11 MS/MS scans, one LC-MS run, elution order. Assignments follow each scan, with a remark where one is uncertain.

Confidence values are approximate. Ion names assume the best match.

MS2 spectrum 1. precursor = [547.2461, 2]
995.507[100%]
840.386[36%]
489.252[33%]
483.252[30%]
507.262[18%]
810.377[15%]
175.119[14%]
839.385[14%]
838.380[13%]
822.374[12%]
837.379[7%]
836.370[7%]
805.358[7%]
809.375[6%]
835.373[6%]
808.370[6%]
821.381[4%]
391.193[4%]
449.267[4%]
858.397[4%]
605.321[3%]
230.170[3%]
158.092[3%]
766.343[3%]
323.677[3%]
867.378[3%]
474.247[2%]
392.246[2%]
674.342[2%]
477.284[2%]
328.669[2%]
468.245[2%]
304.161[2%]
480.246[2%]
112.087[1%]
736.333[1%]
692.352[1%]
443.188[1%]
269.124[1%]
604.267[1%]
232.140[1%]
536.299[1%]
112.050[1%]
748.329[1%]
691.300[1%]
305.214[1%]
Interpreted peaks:
y1 +R 175.119
y2 +E 304.161
y3 +S 391.193
b1 +[TMTpro]-S 392.246
b2 +G 449.267
b3 +S 536.299
y1-NH3 158.092
y6-H3PO4 604.267
b4-H3PO4 605.321
b5-H3PO4 692.352
R-NH3 immonium 112.087
whole tag 305.214
Matches:
1. [TMTpro]-SGSS[Phospho]SER [0.85]
Mods: a TMTpro tag on the N-terminus and phosphorylation on S4 | Bonds covered: 6 of 6 | Source protein: Serine/arginine repetitive matrix protein 2 (Srrm2, Q8BTI8) | Measured neutral mass: 1092.478 Da

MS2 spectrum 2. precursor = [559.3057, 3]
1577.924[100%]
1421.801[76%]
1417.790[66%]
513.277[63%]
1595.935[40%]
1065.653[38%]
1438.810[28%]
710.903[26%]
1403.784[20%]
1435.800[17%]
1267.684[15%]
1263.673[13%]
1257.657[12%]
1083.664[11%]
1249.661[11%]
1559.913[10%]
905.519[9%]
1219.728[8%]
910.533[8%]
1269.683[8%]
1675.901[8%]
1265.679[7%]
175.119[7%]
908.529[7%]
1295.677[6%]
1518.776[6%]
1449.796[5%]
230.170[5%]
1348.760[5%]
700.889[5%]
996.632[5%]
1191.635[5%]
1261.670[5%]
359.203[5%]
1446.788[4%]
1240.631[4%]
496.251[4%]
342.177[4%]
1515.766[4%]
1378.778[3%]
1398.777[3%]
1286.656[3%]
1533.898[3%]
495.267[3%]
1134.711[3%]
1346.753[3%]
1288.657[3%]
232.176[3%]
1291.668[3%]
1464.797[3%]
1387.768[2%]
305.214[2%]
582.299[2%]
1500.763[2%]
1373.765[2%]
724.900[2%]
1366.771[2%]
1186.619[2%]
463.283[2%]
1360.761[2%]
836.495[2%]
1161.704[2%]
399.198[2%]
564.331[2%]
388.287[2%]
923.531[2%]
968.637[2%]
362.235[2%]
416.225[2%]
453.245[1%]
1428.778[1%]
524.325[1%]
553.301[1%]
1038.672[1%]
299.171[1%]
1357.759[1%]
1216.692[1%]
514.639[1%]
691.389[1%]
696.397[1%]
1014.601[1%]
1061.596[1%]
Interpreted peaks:
y1 +R 175.119
y3 +PS 359.203
y4 +G 416.225
y5 +P 513.277
b1 +[TMTpro]-G 362.235
b2 +T 463.283
b3 +T 564.331
b4 +K[TMTpro] 996.632
y3-NH3 342.177
y4-NH3 399.198
y5-H2O 495.267
y5-NH3 496.251
y6-H3PO4 582.299
y7-H3PO4 1014.601
y9-H3PO4 1216.692
b5-H3PO4 1065.653
b7-H3PO4 1219.728
a4 968.637
precursor-H2O+++ 553.301
precursor 1675.901
whole tag 305.214
Matches:
1. [TMTpro]-GTTK[TMTpro]S[Phospho]PGPSR [0.99]
Mods: a TMTpro tag on the N-terminus, a TMTpro tag on K4 and phosphorylation on S5 | Bonds covered: 8 of 9 | Source protein: Serine/threonine-protein kinase DCLK1 (Dclk1, Q9JLM8) | Measured neutral mass: 1674.895 Da

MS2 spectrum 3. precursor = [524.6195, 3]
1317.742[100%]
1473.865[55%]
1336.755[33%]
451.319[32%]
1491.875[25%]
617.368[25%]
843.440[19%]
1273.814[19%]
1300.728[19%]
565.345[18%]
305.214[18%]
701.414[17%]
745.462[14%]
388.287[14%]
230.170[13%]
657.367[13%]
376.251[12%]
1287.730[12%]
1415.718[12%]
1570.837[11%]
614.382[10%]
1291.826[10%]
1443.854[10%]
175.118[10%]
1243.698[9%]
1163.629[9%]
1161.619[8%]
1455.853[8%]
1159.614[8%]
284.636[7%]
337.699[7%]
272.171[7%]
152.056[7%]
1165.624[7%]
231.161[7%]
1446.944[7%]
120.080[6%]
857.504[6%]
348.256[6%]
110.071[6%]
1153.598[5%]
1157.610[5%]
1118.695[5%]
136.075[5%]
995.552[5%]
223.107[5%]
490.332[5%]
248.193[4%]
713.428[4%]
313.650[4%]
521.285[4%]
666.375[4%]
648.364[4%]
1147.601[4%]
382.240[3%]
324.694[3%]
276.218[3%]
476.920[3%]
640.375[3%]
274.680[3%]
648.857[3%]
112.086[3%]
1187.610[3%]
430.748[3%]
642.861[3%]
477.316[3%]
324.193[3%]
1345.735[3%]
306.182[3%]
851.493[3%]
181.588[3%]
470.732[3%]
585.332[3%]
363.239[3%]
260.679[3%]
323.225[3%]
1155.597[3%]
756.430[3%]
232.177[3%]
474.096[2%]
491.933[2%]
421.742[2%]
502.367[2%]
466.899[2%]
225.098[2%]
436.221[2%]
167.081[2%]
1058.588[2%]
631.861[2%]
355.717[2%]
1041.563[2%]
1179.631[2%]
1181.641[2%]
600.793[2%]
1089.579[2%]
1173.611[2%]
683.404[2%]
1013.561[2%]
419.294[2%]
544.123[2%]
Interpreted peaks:
y1 +K[TMTpro] 451.319
y2 +Y 614.382
y3 +S 701.414
y5 +GV 857.504
b1++ +[TMTpro]-R 231.161
b2++ +S 274.680
b5++ +S[Phospho]GV 436.221
y3-H2O 683.404
y7-H3PO4 1013.561
b3-H3PO4 617.368
b4-H3PO4++ 337.699
b6-H3PO4++ 430.748
b6-H2O++ 470.732
R-NH3 immonium 112.086
Y immonium 136.075
whole tag 305.214
Matches:
1. [TMTpro]-RSS[Phospho]GVSYK[TMTpro] [0.80]
2. [TMTpro]-RS[Phospho]SGVSYK[TMTpro] [0.15]
Source protein: Cation-independent mannose-6-phosphate receptor (Igf2r, Q07113) | Measured neutral mass: 1570.837 Da

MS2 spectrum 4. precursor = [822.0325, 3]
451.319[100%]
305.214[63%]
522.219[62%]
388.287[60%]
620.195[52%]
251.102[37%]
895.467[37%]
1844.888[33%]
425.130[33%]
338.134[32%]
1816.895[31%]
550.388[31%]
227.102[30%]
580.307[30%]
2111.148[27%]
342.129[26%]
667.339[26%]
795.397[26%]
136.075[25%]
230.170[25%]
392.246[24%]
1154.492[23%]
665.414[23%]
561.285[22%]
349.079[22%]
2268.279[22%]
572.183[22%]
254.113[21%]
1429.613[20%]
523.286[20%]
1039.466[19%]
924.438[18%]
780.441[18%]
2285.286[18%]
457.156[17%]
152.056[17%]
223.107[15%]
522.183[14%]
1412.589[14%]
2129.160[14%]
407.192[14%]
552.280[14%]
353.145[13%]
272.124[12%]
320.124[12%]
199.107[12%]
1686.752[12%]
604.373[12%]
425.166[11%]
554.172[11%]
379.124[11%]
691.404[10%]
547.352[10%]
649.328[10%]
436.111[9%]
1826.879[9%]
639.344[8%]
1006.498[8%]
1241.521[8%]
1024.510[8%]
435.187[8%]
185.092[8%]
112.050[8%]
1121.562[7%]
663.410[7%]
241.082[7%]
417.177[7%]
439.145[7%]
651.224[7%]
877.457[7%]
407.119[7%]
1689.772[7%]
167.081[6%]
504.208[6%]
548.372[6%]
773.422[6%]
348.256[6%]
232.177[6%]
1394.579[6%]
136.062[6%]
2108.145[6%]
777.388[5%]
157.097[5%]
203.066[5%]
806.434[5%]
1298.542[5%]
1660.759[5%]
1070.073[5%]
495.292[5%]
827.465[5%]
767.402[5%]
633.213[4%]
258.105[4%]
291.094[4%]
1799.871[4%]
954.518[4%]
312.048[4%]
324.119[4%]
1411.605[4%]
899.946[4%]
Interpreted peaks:
y2 +YS[Phospho] 349.079
y3 +S 436.111
y5 +PS 620.195
b1 +[TMTpro]-S 392.246
b2 +M 523.286
b3 +G 580.307
b4 +S 667.339
b5 +Q 795.397
b6 +E 924.438
b7 +D 1039.466
b8 +D 1154.492
b9 +S 1241.521
b10 +G 1298.542
b11 +N 1412.589
b12 +K[TMTpro] 1844.888
y2-H3PO4 251.102
y3-H3PO4 338.134
y4-H3PO4 425.166
y5-H3PO4 522.219
y6-H3PO4 954.518
b4-H2O 649.328
b5-H2O 777.388
b11-H2O 1394.579
b12-H2O 1826.879
a2 495.292
a4 639.344
a5 767.402
a12 1816.895
int PSS-H2O 254.113
int PSS 272.124
int PSSY 435.187
int GNK[TMTpro] 604.373
int SGNK[TMTpro] 691.404
Y immonium 136.075
whole tag 305.214
Matches:
1. [TMTpro]-SMGSQEDDSGNK[TMTpro]PSSYS[Phospho] [0.55]
2. [TMTpro]-SMGSQEDDSGNK[TMTpro]PSS[Phospho]YS [0.35]
Source protein: COP9 signalosome complex subunit 3 (Cops3, O88543) | Measured neutral mass: 2463.076 Da

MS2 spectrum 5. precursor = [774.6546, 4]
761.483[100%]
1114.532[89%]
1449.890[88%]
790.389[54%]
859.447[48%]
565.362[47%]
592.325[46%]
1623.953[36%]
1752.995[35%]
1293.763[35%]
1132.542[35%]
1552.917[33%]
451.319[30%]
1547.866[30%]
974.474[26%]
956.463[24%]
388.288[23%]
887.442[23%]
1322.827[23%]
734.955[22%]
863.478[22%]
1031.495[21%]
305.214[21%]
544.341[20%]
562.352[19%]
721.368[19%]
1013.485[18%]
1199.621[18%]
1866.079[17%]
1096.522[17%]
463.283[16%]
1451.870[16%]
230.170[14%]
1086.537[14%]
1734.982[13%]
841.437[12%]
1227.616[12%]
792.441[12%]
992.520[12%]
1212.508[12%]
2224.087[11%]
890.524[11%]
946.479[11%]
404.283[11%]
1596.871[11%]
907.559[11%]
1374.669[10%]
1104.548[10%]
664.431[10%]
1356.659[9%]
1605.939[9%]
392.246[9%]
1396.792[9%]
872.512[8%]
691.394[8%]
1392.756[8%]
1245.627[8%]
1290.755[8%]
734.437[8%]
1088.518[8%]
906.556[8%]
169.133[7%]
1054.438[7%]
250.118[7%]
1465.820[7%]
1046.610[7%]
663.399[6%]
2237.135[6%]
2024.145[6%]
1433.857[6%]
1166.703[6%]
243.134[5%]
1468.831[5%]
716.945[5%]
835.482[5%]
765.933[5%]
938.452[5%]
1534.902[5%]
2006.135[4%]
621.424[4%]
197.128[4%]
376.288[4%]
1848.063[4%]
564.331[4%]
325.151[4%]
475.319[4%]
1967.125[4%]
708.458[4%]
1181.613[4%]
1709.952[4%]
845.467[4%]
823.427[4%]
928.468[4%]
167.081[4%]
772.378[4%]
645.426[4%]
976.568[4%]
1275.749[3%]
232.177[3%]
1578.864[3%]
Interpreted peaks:
y1 +K[TMTpro] 451.319
y2 +N 565.362
y3 +V 664.431
y4 +P 761.483
y5 +E 890.524
y6 +K[TMTpro] 1322.827
y7 +E 1451.870
y8 +T 1552.917
y9 +A 1623.953
y10 +E 1752.995
y11 +L 1866.079
y12 +T 1967.125
y13 +G 2024.145
b1 +[TMTpro]-S 392.246
b2 +A 463.283
b3 +E 592.325
b4 +E 721.368
y5-H2O 872.512
y7-H2O 1433.857
y8-H2O 1534.902
y9-H2O 1605.939
y10-H2O 1734.982
y11-H2O 1848.063
y13-H2O 2006.135
b5-H3PO4 790.389
b6-H3PO4 887.442
b7-H3PO4 974.474
b7-H2O 1054.438
b8-H3PO4 1031.495
b9-H3PO4 1132.542
b9-H2O 1212.508
b10-H3PO4 1245.627
b11-H3PO4 1374.669
b16-H3PO4 2237.135
a3 564.331
int PV-CO 169.133
int PV 197.128
int LE 243.134
int EK[TMTpro]-H2O 544.341
int EK[TMTpro] 562.352
int TEK[TMTpro] 663.399
int EK[TMTpro]E 691.394
int ATEK[TMTpro] 734.437
int TEK[TMTpro]E 792.441
whole tag 305.214
Matches:
1. [TMTpro]-SAEES[Phospho]PSGTLEATEK[TMTpro]EPVNK[TMTpro] [0.99]
Mods: a TMTpro tag on the N-terminus, phosphorylation on S5, a TMTpro tag on K15 and a TMTpro tag on K20 | Bonds covered: 17 of 19 | Measured neutral mass: 3094.589 Da

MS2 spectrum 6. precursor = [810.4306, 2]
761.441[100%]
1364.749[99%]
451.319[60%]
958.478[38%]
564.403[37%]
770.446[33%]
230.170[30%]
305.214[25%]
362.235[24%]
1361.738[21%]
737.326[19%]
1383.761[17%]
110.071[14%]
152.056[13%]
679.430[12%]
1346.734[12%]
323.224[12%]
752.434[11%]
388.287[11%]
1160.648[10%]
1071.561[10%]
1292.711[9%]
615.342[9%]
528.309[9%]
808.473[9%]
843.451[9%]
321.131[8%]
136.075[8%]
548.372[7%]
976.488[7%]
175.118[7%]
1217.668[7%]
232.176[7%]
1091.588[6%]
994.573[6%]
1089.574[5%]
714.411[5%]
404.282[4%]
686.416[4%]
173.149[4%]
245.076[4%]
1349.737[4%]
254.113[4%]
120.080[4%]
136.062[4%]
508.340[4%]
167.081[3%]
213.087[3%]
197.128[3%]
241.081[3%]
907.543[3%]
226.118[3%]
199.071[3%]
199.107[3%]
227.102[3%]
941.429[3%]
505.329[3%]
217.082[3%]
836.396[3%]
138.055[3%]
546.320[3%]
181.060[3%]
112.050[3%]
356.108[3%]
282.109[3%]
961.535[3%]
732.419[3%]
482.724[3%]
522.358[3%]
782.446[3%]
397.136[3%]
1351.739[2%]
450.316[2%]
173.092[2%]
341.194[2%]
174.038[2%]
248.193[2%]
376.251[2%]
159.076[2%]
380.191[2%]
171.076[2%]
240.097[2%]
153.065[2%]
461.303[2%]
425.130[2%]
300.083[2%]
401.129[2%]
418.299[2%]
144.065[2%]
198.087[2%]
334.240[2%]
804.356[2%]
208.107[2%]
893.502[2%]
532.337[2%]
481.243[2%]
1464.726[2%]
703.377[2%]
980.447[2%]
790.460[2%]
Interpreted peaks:
y1 +K[TMTpro] 451.319
y2 +I 564.403
y3 +D 679.430
y4 +E 808.473
y5 +V 907.543
y6 +S 994.573
b1 +[TMTpro]-G 362.235
b6 941.429
y4-H2O 790.460
y8-H3PO4 1160.648
b3-H3PO4 528.309
b4-H3PO4 615.342
b5-H3PO4 714.411
b6-H3PO4 843.451
b7-H3PO4 958.478
b8-H3PO4 1071.561
a1 334.240
precursor-H3PO4++ 761.441
whole tag 305.214
Matches:
1. [TMTpro]-GPS[Phospho]SVEDIK[TMTpro] [0.65]
2. [TMTpro]-GPSS[Phospho]VEDIK[TMTpro] [0.35]
Source protein: Nucleophosmin (Npm1, Q61937) | Measured neutral mass: 1618.847 Da

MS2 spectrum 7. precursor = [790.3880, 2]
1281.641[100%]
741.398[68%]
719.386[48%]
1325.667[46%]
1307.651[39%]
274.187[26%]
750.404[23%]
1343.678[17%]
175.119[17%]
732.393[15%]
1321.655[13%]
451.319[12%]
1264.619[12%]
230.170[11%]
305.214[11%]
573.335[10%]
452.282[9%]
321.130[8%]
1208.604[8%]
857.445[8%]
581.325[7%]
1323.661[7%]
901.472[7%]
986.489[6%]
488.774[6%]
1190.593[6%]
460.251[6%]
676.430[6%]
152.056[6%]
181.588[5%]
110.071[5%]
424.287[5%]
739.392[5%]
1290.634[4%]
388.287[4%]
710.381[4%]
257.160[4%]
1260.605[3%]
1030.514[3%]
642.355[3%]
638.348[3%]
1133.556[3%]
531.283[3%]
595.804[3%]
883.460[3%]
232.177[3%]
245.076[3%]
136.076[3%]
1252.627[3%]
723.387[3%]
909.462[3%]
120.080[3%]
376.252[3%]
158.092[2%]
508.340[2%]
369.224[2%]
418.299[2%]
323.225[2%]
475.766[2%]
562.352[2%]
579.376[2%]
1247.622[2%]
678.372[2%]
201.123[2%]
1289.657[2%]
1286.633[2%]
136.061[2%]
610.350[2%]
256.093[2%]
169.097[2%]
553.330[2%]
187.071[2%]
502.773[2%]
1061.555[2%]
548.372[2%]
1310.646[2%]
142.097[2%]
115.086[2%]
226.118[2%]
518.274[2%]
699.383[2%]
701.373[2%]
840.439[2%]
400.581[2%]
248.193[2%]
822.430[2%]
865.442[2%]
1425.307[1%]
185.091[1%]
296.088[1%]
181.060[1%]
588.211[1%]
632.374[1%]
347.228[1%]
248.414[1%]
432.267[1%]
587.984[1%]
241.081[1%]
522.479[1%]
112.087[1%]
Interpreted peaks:
y1 +R 175.119
y2 +V 274.187
y4 +GE 460.251
y5 +L 573.335
b1 +[TMTpro]-F 452.282
b2 +E 581.325
b3 +G 638.348
b4 +T 739.392
b5 +T 840.439
y1-NH3 158.092
y2-NH3 257.160
y6-H3PO4 642.355
y9-H3PO4 901.472
y10-H3PO4 1030.514
b5-H2O 822.430
b6-H3PO4 909.462
b9-H3PO4 1208.604
a1 424.287
a2 553.330
a3 610.350
precursor-H3PO4++ 741.398
R-NH3 immonium 112.087
F immonium 120.080
whole tag 305.214
Matches:
1. [TMTpro]-FEGTTS[Phospho]LGEVR [0.95]
Mods: a TMTpro tag on the N-terminus and phosphorylation on S6 | Bonds covered: 9 of 10 | Source protein: Vacuolar protein sorting-associated protein 26B (Vps26b, Q8C0E2) | Measured neutral mass: 1578.761 Da

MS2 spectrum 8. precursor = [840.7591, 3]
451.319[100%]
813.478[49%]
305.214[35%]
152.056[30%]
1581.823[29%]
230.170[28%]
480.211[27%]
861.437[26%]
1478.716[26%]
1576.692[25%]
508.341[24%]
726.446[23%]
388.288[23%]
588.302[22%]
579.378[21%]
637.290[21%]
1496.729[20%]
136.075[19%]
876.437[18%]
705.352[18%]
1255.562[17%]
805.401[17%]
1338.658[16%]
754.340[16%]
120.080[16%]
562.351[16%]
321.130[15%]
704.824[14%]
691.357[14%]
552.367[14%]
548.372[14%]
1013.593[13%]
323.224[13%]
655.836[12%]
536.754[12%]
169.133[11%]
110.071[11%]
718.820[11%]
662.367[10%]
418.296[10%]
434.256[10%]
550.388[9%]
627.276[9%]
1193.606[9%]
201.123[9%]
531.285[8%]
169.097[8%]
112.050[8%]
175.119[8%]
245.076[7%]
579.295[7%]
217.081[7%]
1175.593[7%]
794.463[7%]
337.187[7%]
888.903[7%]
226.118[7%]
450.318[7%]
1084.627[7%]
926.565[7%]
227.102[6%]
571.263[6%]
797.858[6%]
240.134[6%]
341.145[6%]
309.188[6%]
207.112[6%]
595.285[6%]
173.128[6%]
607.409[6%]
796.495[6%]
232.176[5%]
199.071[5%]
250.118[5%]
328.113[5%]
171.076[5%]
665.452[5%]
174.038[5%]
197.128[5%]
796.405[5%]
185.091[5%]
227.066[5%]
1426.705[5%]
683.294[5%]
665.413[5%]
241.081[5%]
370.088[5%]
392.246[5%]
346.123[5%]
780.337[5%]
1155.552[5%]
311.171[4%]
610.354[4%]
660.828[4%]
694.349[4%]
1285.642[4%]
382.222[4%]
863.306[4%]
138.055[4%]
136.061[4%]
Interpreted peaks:
y1 +K[TMTpro] 451.319
y2 +Q 579.378
y3 +F 726.446
y4 +S 813.478
y5 +I 926.565
y6 +S 1013.593
y7 +A 1084.627
b5++ 480.211
b6++ +L 536.754
b8++ +SN 637.290
b9++ +Y 718.820
b10++ +A 754.340
b11++ +S 797.858
y2-NH3 562.351
b3-H3PO4++ 309.188
b5-H3PO4 861.437
b7-H3PO4++ 531.285
b7-H2O++ 571.263
b8-H3PO4 1175.593
b8-H2O 1255.562
b8-H3PO4++ 588.302
b9-H3PO4 1338.658
b10-H3PO4++ 705.352
b11-H3PO4 1496.729
b11-H2O 1576.692
b13-H2O++ 888.903
int LS-CO 173.128
int LS 201.123
int ED-CO 217.081
int ED-H2O 227.066
int ED 245.076
F immonium 120.080
Y immonium 136.075
whole tag 305.214
Matches:
1. [TMTpro]-RSS[Phospho]EDLSNYASISFQK[TMTpro] [0.60]
2. [TMTpro]-RS[Phospho]SEDLSNYASISFQK[TMTpro] [0.35]
Source protein: Insulin receptor substrate 1 (Irs1, P35569) | Measured neutral mass: 2519.255 Da

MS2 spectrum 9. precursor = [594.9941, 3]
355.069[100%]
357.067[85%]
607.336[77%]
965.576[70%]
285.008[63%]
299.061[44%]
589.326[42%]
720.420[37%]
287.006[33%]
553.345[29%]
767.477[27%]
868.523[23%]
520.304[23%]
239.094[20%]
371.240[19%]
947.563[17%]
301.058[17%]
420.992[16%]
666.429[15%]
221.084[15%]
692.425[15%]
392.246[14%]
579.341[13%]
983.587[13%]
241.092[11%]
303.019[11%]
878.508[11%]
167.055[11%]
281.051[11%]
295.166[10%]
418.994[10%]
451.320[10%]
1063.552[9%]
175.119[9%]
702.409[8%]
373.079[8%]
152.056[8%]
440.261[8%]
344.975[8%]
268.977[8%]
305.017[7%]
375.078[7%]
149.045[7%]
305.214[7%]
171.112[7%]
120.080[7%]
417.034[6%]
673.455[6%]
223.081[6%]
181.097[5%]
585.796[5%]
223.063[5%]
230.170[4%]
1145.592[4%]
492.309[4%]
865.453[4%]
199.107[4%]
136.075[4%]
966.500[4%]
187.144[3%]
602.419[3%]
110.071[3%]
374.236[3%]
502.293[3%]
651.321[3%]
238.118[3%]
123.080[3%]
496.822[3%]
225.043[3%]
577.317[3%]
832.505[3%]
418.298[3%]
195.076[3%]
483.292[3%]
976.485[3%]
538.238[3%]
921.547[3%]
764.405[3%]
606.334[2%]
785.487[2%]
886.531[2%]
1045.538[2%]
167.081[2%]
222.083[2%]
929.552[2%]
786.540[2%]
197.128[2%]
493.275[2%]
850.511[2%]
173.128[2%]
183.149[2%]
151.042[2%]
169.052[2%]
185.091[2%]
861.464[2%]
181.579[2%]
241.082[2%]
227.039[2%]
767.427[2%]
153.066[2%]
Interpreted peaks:
y1 +R 175.119
y3 +PV 371.240
y4 +S[Phospho] 538.238
y5 +L 651.321
y6 +L 764.405
y7 +T 865.453
y8 +T 966.500
y9 +P 1063.552
b1 +[TMTpro]-S 392.246
b2 +Q 520.304
b3 +S 607.336
b4 +L 720.420
y4-H3PO4 440.261
y5-H3PO4 553.345
y6-H3PO4 666.429
y7-H3PO4 767.477
y8-H3PO4 868.523
y9-H3PO4 965.576
y9-H2O 1045.538
y9-H3PO4++ 483.292
b2-H2O 502.293
b4-H2O 702.409
a2 492.309
a3 579.341
a4 692.425
whole tag 305.214
Matches:
1. [TMTpro]-SQSLPTTLLS[Phospho]PVR [0.99]
Mods: a TMTpro tag on the N-terminus and phosphorylation on S10 | Bonds covered: 11 of 12 | Source protein: Protein ITPRID2 (Itprid2, Q922B9) | Measured neutral mass: 1781.960 Da

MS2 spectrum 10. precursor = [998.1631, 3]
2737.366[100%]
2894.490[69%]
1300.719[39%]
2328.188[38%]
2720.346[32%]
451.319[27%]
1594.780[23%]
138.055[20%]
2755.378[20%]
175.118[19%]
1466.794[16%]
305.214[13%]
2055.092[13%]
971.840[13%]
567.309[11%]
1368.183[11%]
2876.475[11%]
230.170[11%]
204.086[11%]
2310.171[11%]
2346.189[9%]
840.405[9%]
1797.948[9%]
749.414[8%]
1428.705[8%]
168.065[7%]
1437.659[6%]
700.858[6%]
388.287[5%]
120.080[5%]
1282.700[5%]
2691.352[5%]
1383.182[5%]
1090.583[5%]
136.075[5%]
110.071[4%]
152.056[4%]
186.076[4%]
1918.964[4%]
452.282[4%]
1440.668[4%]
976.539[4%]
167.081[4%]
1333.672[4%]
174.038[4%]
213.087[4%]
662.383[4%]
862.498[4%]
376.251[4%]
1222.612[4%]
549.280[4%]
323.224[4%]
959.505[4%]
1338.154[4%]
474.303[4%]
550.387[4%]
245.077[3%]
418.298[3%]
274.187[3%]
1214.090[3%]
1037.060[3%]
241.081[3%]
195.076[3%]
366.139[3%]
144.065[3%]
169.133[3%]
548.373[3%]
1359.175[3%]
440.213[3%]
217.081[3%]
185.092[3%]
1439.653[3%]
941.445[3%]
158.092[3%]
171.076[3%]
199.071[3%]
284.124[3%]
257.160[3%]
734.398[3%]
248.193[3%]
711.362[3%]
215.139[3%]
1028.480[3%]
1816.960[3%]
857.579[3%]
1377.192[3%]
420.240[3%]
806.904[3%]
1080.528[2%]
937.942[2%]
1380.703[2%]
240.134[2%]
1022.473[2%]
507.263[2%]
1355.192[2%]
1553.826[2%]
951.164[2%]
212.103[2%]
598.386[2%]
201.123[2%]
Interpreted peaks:
y1 +R 175.118
y2 +V 274.187
y4 +VT 474.303
y6 +ST 662.383
y7 +S 749.414
y8 +I 862.498
y9 +N 976.539
y10 +N 1090.583
y12 +PL 1300.719
b1 +[TMTpro]-F 452.282
b2 +D 567.309
b4 +GS 711.362
b5 +E 840.405
b6 +T 941.445
b7++ +R 549.280
b10 +PFS 1428.705
y1-NH3 158.092
y2-NH3 257.160
y12-H2O 1282.700
y14-H3PO4 1466.794
y15-H3PO4 1553.826
y17-H3PO4 1797.948
y19-H3PO4 2055.092
y22-H3PO4 2328.188
b7-NH3 1080.528
b12-H3PO4 1594.780
b15-H3PO4 1918.964
F immonium 120.080
whole tag 305.214
Matches:
1. [TMTpro]-FDGSETRPFSPS[Phospho]PLNNISSTVTVR [0.99]
Mods: a TMTpro tag on the N-terminus and phosphorylation on S12 | Bonds covered: 16 of 23 | Source protein: Telomere-associated protein RIF1 (Rif1, Q6PR54) | Measured neutral mass: 2991.467 Da

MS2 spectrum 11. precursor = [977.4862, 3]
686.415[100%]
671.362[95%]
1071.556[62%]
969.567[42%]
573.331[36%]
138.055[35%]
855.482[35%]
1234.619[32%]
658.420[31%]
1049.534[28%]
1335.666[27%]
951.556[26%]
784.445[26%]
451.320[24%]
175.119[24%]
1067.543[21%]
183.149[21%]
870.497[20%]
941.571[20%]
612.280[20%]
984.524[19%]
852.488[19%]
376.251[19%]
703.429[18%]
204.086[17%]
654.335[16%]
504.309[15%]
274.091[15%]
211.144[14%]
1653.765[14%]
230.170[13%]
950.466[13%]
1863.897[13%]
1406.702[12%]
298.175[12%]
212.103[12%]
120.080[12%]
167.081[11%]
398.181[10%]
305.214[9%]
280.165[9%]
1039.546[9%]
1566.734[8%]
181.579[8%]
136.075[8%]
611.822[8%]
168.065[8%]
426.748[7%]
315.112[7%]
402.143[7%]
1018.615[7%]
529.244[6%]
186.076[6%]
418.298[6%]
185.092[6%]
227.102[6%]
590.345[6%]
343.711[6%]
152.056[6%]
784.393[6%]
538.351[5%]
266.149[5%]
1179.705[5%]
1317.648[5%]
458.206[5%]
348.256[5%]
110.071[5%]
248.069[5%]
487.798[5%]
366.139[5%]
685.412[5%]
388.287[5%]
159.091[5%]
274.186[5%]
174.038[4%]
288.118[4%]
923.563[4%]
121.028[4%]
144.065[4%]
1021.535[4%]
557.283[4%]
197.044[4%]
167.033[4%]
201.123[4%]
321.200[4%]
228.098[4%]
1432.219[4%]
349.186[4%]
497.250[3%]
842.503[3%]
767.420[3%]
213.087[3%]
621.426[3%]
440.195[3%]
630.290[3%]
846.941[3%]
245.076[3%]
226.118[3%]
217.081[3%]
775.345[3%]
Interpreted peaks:
y1 +R 175.119
y2 +V 274.186
y5 +PNW 671.362
y6 +L 784.445
y7 +A 855.482
y8 +E 984.524
y9 +S 1071.556
y10 +Y 1234.619
y11 +T 1335.666
y12 +A 1406.702
y13 +C[Carbamidomethyl] 1566.734
y14 +S 1653.765
y16 +PL 1863.897
b1 +[TMTpro]-A 376.251
b2 +Q 504.309
b4 +S[Phospho]L 784.393
b7 +PSV 1067.543
y4-NH3 557.283
y5-NH3 654.335
y6-NH3 767.420
y11-H2O 1317.648
b3-H3PO4 573.331
b4-H3PO4 686.415
b6-H3PO4 870.497
b6-H2O 950.466
b7-H3PO4 969.567
b7-H2O 1049.534
b9-H3PO4 1179.705
a1 348.256
a7 1039.546
int PS-H2O 167.081
int LP-CO 183.149
int PS 185.092
int LS 201.123
int LP 211.144
int PN 212.103
int SE 217.081
int SC[Carbamidomethyl] 248.069
int LPS-H2O 280.165
int SEA 288.118
int LPS 298.175
int PNW 398.181
int PLSC[Carbamidomethyl] 458.206
int PNWV 497.250
int PLSC[Carbamidomethyl]A 529.244
int PLSC[Carbamidomethyl]AT 630.290
Y immonium 136.075
W immonium 159.091
whole tag 305.214
Matches:
1. [TMTpro]-AQS[Phospho]LPSVPLSC[Carbamidomethyl]ATYSEALPNWVR [0.99]
Mods: a TMTpro tag on the N-terminus, phosphorylation on S3 and carbamidomethylation on C11 | Bonds covered: 16 of 22 | Source protein: Patatin-like phospholipase domain-containing protein 2 (Pnpla2, Q8BJ56) | Measured neutral mass: 2929.437 Da

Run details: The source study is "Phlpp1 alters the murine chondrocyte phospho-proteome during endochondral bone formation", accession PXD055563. The sample under study is from Mus musculus. Experimental condition: material: chondrocytes; extract: phosphopeptide enriched (Fe-NTA); fraction: 02. Digestion was done with trypsin. Instrument: Orbitrap Fusion Lumos.